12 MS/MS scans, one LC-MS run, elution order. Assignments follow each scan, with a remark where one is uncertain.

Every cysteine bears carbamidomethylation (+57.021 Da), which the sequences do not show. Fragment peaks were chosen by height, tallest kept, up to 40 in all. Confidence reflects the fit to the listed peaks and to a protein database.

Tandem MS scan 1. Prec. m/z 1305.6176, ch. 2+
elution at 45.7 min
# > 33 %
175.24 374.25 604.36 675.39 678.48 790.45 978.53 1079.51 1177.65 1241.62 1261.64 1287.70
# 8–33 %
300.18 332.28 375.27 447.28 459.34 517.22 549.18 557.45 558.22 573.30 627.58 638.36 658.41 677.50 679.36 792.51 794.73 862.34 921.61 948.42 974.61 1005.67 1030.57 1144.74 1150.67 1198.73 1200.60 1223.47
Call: LMEIAQQQHAQQQAGSADASANNAK
Match confidence: 90%
Competing matches: n/a
Matched intensity: 36%
Cleavages seen: 11 of 24
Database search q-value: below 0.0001
What each peak is:
374.25  b3
604.36  y6
1261.64  b11-NH3
1079.51  b9
790.45  y8
675.39  y7
1005.67  y11
332.28  y3
948.42  y10
517.22  y5
558.22  b5
1150.67  b10
375.27  b3 M+1
459.34  a4
658.41  a6 or y7-NH3

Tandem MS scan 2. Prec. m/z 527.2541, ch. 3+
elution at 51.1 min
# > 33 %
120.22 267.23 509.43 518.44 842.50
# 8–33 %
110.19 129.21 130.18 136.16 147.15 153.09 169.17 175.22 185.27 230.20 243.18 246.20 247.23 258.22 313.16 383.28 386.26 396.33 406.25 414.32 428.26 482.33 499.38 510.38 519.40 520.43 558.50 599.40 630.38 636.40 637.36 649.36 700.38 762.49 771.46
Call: FFNDTLAATSEHAR
Match confidence: 99%
Competing matches: n/a
Matched intensity: 43%
Cleavages seen: 7 of 13
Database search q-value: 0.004
What each peak is:
120.22  Imm-F
267.23  a2
842.50  y8
771.46  y7
700.38  y6
175.22  y1
110.19  Imm-H
599.40  y5
246.20  y2
396.33  b7-H2O^2+
386.26  y7^2+
258.22  y7^3+
383.28  y3
482.33  b9-H2O^2+

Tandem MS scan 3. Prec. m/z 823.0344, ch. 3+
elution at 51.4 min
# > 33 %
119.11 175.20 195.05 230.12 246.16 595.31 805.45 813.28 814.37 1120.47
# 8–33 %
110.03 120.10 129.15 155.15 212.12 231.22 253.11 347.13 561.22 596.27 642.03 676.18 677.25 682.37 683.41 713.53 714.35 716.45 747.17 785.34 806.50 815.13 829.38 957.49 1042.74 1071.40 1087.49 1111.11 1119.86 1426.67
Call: TQPGGYADDHPELEQFSPHDAR
Match confidence: 90%
Competing matches: n/a
Matched intensity: 48%
Cleavages seen: 10 of 21
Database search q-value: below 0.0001
What each peak is:
230.12  b2
246.16  y2
595.31  y5
175.20  y1
1119.86  y20^2+
682.37  y6
110.03  Imm-H
212.12  b2-H2O
561.22  b11-H2O^2+
829.38  y7
1071.40  y19^2+
714.35  y19^3+
596.27  y5 M+1
120.10  Imm-F
713.53  y12^2+
957.49  y8
1042.74  y18^2+
683.41  y6 M+1

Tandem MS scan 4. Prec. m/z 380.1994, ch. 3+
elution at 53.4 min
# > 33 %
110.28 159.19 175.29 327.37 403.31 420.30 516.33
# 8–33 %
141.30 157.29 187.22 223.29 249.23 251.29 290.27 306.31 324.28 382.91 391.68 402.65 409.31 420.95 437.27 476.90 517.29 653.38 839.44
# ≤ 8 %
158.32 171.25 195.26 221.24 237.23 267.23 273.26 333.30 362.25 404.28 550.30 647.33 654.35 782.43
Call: DALGEHILDR
Match confidence: 99%
Competing matches: n/a
Matched intensity: 75%
Cleavages seen: 8 of 9
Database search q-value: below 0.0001
What each peak is:
327.37  y5^2+
159.19  a2
516.33  y4
403.31  y3
420.30  y7^2+
175.29  y1
110.28  Imm-H
653.38  y5
476.90  y8^2+
187.22  b2
839.44  y7
382.91  y6-H2O^2+
290.27  y2
517.29  y4 M+1
157.29  y1-H2O
391.68  y6^2+
404.28  y3 M+1
273.26  y2-NH3
654.35  y5 M+1
782.43  y6

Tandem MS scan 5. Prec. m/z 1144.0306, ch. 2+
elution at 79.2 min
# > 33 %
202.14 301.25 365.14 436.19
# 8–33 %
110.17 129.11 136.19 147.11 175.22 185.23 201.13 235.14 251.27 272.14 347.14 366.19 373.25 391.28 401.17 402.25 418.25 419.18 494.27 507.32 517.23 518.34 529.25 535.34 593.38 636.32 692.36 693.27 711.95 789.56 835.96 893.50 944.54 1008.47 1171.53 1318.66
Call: SNYAVTGLYFYDNSVVEM(ox)AK
Match confidence: 98%
Competing matches: n/a
Matched intensity: 63%
Cleavages seen: 12 of 19
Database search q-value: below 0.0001
What each peak is:
365.14  y3 or b3
436.19  b4
202.14  b2
593.38  y5
692.36  y6
419.18  b4-NH3
136.19  Imm-Y
1008.47  y9
129.11  y1-H2O
494.27  y4
418.25  b4-H2O
147.11  y1
507.32  a5
535.34  b5
893.50  y8
1318.66  y11
347.14  b3-H2O or y3-H2O
636.32  b6
518.34  b5-NH3
201.13  y2-NH3
517.23  b5-H2O
1171.53  y10

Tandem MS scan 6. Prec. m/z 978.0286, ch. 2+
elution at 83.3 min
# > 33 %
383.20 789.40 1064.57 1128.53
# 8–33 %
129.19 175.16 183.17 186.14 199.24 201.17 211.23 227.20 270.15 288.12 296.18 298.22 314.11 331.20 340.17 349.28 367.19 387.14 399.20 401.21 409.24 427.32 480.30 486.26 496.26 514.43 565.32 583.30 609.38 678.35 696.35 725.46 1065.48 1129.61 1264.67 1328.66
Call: IIAESISLPEIPAEVM(ox)AR
Match confidence: 90%
Competing matches: n/a
Matched intensity: 45%
Cleavages seen: 8 of 17
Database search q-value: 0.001
What each peak is:
1128.53  y10
789.40  y7
409.24  b4-H2O
199.24  a2
227.20  b2
496.26  b5-H2O
175.16  y1
1129.61  y10 M+1
427.32  b4
696.35  b7-H2O
609.38  b6-H2O
1328.66  y12
298.22  b3
486.26  a5
514.43  b5
270.15  a3
399.20  a4

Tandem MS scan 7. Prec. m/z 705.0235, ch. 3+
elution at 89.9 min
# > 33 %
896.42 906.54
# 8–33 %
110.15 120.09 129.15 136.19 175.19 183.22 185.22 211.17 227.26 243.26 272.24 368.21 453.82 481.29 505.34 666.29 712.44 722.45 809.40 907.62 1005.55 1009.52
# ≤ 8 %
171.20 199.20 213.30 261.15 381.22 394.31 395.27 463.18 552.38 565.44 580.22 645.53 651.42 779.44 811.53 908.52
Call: LM(ox)AGSTGFDLVVPSASFLER
Match confidence: 90%
Competing matches: n/a
Matched intensity: 52%
Cleavages seen: 9 of 19
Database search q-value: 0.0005
What each peak is:
906.54  y8
896.42  b9
453.82  y8^2+
1005.55  y9
809.40  y7
175.19  y1
1009.52  b10
907.62  y8 M+1
722.45  y6
505.34  b10^2+
243.26  b2-H2O
120.09  Imm-F
651.42  y5
261.15  b2

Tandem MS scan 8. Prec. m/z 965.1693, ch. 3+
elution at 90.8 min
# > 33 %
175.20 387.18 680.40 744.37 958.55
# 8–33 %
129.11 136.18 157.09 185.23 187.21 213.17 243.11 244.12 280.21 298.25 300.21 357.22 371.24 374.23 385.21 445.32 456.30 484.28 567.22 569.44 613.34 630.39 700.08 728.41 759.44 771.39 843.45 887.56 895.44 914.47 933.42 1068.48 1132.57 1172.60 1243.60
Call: AEKPAIVGEPEM(ox)PATIADVAQETGALLR
Match confidence: 90%
Competing matches: n/a
Matched intensity: 29%
Cleavages seen: 8 of 27
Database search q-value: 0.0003
What each peak is:
958.55  y9
175.20  y1
1243.60  y12
887.56  y8
630.39  y6
1132.57  b22^2+
1172.60  y11
895.44  b9
157.09  y1-H2O
1068.48  b21^2+
759.44  y7
613.34  y6-NH3

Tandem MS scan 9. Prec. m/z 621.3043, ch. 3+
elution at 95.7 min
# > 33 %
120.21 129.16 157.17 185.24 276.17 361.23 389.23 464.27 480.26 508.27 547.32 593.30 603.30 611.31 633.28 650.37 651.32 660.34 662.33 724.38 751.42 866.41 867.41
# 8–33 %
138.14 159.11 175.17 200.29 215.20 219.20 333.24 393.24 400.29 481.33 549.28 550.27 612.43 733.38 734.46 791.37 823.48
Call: AM(ox)GIPSSMFTVIFAM(ox)AR
Match confidence: 99%
Competing matches: n/a
Matched intensity: 44%
Cleavages seen: 11 of 16
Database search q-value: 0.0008
What each peak is:
120.21  Imm-F
611.31  y5
724.38  y6
660.34  b7
464.27  y4
593.30  y5-H2O
389.23  b4
276.17  b3
157.17  y1-H2O
219.20  b2
791.37  b8
175.17  y1
823.48  y7
612.43  y5 M+1
393.24  y3

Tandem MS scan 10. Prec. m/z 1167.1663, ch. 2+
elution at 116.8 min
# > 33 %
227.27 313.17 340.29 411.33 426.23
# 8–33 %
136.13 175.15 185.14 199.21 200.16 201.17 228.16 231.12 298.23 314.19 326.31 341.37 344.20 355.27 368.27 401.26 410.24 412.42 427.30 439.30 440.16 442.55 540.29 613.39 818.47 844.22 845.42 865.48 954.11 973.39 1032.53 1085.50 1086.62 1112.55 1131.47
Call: ILLAQPLDIASLIQACPDLLR
Match confidence: 90%
Competing matches: n/a
Matched intensity: 28%
Cleavages seen: 7 of 20
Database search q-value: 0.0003
What each peak is:
227.27  b2
340.29  b3
411.33  b4
613.39  y5
401.26  y3
199.21  a2
1085.50  y9
175.15  y1

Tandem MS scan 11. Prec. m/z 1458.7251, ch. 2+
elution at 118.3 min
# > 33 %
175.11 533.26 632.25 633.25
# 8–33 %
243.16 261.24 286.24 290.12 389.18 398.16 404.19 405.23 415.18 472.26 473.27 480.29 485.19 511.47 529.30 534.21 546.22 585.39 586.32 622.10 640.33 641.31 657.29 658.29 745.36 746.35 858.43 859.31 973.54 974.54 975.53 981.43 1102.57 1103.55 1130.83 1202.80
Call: TALENQPNLM(ox)IFQQAVEDLIVENDR
Match confidence: 50%
Competing matches: TALENQPNLM(ox)LFQQAVEDLIVENDR (50%)
The sequence fits with Ile and with Leu.
What each peak is for the first candidate:
632.25  y5
533.26  y4
633.25  y5 M+1
175.11  y1
404.19  y3
745.36  y6
858.43  y7
534.21  y4 M+1
657.29  b6
640.33  b6-NH3
1102.57  y9
973.54  y8
529.30  b5
859.31  y7 M+1
286.24  b3
398.16  b4-NH3
415.18  b4
658.29  b6 M+1
981.43  b9
1130.83  y19^2+
290.12  y2

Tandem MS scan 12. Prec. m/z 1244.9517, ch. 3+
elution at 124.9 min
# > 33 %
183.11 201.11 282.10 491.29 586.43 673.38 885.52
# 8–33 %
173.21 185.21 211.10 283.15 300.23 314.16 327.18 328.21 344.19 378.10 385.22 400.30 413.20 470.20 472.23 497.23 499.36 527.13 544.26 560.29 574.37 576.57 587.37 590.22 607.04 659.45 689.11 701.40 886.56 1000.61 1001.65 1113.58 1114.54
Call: VTVIDDFITPDNVAGYM(ox)NAGFTYVIDAIDSVRPK
Match confidence: 90%
Competing matches: n/a
Matched intensity: 54%
Cleavages seen: 11 of 33
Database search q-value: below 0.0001
What each peak is:
282.10  b3-H2O
586.43  y5
201.11  b2
885.52  y8
183.11  b2-H2O
300.23  b3
400.30  y3
1000.61  y9
701.40  y6
413.20  b4
1113.58  y10
607.04  y11^2+
587.37  y5 M+1
886.56  y8 M+1
499.36  y4
1001.65  y9 M+1
173.21  a2

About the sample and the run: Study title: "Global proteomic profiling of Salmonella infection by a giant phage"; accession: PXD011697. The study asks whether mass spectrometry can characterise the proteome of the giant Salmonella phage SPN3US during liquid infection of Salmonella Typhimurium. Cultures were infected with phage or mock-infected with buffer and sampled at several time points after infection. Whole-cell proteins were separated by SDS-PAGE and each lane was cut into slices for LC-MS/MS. Experimental condition: organism: Salmonella enterica serovar Typhimurium; material: cells; medium: M9CA medium with glucose. For digestion, trypsin was used. Run on Orbitrap Fusion Lumos. Fragment m/z values are accurate only to about 0.5.